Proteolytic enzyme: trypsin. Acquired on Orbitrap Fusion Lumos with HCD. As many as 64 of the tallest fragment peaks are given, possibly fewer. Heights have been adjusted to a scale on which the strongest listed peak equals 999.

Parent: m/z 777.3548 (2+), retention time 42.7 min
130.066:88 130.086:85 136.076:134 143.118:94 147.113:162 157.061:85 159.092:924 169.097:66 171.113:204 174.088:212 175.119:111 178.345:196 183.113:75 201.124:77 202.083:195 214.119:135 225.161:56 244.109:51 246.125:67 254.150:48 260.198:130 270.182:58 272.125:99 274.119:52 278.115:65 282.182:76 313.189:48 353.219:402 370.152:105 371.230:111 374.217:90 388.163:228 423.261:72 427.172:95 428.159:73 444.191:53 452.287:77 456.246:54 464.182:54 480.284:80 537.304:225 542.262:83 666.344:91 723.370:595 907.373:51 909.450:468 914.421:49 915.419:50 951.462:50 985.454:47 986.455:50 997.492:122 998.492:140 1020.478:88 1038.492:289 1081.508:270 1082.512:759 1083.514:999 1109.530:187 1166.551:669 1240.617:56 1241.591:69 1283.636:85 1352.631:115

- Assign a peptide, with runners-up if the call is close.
  NSWGAEWGEGGYIK
Probability correct: 99%

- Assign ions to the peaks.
  159.092 (imm(W)); 1166.551 (y11); 723.370 (y7); 909.450 (y8); 1038.492 (y9); 388.163 (b3); 537.304 (y5); 174.088 (a2); 202.083 (b2); 1109.530 (y10); 147.113 (y1); 136.076 (imm(Y)); 260.198 (y2); 1352.631 (y12); 370.152 (b3-H2O); 427.172 (b4-H2O); 666.344 (y6); 1020.478 (y9-H2O); 130.086 (y1-NH3); 480.284 (y4); 428.159 (b4-NH3); 423.261 (y3); 246.125 (int(SW-CO)); 278.115 (int(GGY)); 444.191 (int(WGAE)); 274.119 (int(SW)); 244.109 (int(WG))

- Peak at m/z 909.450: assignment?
  The m/z 909.450 peak is y8, meaning the last 8 residues (WGEGGYIK), charge 1+.

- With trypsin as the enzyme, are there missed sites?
  Missed cleavages: none.

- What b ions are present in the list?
  b2 and b3.

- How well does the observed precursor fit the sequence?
  Calc. m/z 777.3546, error +0.3 ppm.